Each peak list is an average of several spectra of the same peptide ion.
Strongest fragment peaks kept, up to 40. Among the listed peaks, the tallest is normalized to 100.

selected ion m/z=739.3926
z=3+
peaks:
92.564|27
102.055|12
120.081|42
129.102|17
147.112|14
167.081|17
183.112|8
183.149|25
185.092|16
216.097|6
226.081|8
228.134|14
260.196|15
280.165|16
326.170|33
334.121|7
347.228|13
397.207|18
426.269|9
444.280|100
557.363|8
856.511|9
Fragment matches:
  147.112 y1 +K
  260.196 y2 +L
  347.228 y3 +S
  444.280 y4 +P
  557.363 y5 +I
  856.511 y8 +DAL
  228.134 b2 +IN
  129.102 y1-H2O
  426.269 y4-H2O
  167.081 internal-PS-H2O
  185.092 internal-PS
  216.097 internal-NT
  326.170 internal-PLD
  397.207 internal-PLDA
  102.055 imm E
  120.081 imm F
ID: INTQCTFVENPLDALIPSLK - good
PTMs: none
Monoisotopic mass: 2215.1559 Da
Matched intensity: 79%
Bonds covered: 7 of 19
From protein: Histidine-binding periplasmic protein (hisJ, P0AEU0)
Location: 63-82
Order taken from the database: I1-N2, T3-L12, D13-L15

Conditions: Taxonomy: Escherichia coli. MS/MS fragmentation: HCD.